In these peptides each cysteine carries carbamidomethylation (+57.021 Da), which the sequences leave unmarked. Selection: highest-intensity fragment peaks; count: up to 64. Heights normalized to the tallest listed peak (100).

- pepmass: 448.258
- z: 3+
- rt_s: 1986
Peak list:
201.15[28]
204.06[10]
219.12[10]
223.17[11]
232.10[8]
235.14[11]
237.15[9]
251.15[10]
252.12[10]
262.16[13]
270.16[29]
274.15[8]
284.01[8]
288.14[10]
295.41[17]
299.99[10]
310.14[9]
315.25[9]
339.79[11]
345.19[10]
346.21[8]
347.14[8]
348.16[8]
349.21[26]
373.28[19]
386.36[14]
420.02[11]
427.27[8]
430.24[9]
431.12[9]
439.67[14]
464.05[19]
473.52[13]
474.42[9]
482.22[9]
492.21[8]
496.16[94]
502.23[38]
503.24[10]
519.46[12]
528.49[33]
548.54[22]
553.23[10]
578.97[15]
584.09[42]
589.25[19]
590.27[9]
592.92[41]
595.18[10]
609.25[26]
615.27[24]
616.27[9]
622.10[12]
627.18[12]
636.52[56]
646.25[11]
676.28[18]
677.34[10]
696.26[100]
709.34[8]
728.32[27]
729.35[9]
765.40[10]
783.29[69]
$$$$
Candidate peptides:
* ASEEK[+70.0419]LIEVVR: low
Fragment annotation:
y2 274.15
b3 288.14
y3 373.28
y4 502.23
y4 isotope 503.24
y8^2+ 528.49
y9^2+ 592.92
b5 or y5 615.27
y10^2+ 636.52
b6 or y6 728.32

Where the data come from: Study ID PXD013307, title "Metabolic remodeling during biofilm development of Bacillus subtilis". The biological source of the sample is Bacillus subtilis subsp. subtilis NCIB 3610 = ATCC 6051 = DSM 10. Sample conditions: strain: NCIB 3610; material: pellicle biofilm cells; time: 28 h. The digesting enzyme was trypsin. Fragmentation method: HCD. MS2 resolution: low (0.5 m/z tolerance).